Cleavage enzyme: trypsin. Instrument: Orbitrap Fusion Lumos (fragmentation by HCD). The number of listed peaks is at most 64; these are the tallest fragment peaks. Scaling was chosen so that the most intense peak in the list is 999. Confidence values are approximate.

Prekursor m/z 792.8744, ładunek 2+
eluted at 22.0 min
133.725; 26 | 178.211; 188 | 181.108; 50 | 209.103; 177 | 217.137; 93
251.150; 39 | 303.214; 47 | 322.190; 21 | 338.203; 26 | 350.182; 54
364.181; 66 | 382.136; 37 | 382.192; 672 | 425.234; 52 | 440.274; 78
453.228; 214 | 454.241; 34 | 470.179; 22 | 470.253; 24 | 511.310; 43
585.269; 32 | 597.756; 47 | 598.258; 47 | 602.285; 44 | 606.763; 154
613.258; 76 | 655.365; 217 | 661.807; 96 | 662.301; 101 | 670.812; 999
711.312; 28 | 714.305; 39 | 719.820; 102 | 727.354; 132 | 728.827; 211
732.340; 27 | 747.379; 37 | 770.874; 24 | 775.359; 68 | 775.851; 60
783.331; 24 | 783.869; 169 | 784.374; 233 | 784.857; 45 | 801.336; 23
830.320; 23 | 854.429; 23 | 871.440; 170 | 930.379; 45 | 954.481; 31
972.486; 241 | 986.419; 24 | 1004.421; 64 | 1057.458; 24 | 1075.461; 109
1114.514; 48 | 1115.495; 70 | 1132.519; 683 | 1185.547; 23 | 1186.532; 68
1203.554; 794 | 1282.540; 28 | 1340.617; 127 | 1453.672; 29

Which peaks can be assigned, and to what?
181.108,internal-HA-CO
209.103,internal-HA
217.137,a2
251.150,internal-LH
303.214,y2
322.190,internal-LHA
364.181,b3-H2O
382.192,b3
425.234,a4
440.274,y3
453.228,b4
470.179,internal-HAC(cam)T
511.310,y4
602.285,y11++
613.258,b5
655.365,y6
661.807,y12-H2O++
662.301,y12-NH3++
670.812,y12++
711.312,b13-NH3++
714.305,b6
719.820,b13++
727.354,y13++
783.331,b7-H2O
783.869,precursor-H2O++
784.374,precursor-H2O++ isotope
801.336,b7
871.440,y8
930.379,b8
954.481,y9-H2O
972.486,y9
1114.514,y10-H2O
1115.495,y10-NH3
1132.519,y10
1185.547,y11-H2O
1186.532,y11-NH3
1203.554,y11
1282.540,b12
1340.617,y12

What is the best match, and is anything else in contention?
MLHAC(cam)TSEGSAHRK
Probability: 0.99